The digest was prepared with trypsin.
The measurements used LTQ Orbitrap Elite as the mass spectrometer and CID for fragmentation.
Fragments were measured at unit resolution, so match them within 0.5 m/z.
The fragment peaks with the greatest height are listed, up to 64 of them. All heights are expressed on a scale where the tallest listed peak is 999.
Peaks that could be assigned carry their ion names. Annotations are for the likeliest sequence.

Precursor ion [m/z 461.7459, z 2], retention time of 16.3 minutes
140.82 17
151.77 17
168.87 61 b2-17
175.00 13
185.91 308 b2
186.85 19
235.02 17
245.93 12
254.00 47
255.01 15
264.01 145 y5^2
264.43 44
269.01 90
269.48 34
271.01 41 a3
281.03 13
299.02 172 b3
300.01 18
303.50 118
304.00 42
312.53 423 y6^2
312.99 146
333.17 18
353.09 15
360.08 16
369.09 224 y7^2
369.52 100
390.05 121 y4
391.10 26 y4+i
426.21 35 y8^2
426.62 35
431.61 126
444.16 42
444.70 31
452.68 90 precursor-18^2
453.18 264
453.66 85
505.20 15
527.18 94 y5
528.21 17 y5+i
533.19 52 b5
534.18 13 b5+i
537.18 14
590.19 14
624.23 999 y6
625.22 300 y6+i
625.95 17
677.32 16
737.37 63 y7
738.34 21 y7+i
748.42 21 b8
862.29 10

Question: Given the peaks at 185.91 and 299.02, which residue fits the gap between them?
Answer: Subtraction gives 113.11, which matches the residue mass of leucine or isoleucine (L/I) (113.08).

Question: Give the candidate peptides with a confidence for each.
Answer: ANLPHGSAR
Reliability: 99%
Lower-ranked matches: none in contention

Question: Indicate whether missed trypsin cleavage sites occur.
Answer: No missed sites.